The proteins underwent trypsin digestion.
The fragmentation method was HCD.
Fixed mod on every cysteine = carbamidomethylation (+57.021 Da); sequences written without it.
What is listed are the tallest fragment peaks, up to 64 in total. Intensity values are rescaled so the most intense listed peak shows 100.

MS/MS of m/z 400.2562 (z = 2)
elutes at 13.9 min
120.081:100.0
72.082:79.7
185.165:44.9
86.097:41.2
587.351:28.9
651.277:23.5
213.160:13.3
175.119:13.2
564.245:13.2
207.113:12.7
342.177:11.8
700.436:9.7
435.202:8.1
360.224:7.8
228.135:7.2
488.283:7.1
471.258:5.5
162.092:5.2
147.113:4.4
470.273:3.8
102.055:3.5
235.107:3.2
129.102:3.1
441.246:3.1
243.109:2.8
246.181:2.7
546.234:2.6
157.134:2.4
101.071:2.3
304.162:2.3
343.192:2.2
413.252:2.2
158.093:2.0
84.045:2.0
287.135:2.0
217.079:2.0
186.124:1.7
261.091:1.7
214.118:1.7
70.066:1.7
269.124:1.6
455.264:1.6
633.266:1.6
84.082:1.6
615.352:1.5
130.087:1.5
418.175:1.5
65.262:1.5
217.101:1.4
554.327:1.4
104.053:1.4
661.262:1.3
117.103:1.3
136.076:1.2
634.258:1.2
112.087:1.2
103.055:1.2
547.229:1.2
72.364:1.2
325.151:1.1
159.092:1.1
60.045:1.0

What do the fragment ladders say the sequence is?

The precursor at m/z 400.2562 with charge 2+ has a neutral mass of 798.498 Da.

The y ions, taken from the C-terminus, build up from water plus a proton (19.018):
y1 147.113: +128.095 = K
y2 246.181: +99.068 = V
y3 360.224: +114.043 = N
y4 488.283: +128.059 = Q
y5 587.351: +99.068 = V
y6 700.436: +113.085 = L/I
Taking the last y ion from MH+ leaves 99.07 = V

Here is the b series, read from the N-terminus and starting from a proton (1.007):
b2 213.160: +212.153 = a gap that may be L/I + V (this step gives no order)
b ion 554.327: +341.167 = an unread stretch
Gap between the last b ion and the whole peptide (MH+, less water): 227.17 = a gap that may be K + V (this step gives no order)

Calculated mass 798.496 Da; matched peptide VLVQNVK. The masses do not tell L from I, so that choice is not read from the ladders.

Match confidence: 0.99
Annotated peaks:
- Imm-V, 72.082
- Imm-Q-NH3, 84.045
- Imm-K-NH3, 84.082
- Imm-L/I, 86.097
- Imm-Q, 101.071
- y1-H2O, 129.102
- y1-NH3, 130.087
- y1, 147.113
- a2, 185.165
- int. NV-CO, 186.124
- b2, 213.160
- int. NV, 214.118
- int. VQ, 228.135
- int. QN, 243.109
- y2, 246.181
- int. VQN, 342.177
- y3, 360.224
- int. VQNV, 441.246
- int. LVQN, 455.264
- y4-H2O, 470.273
- y4-NH3, 471.258
- y4, 488.283
- b5, 554.327
- y5, 587.351
- y6, 700.436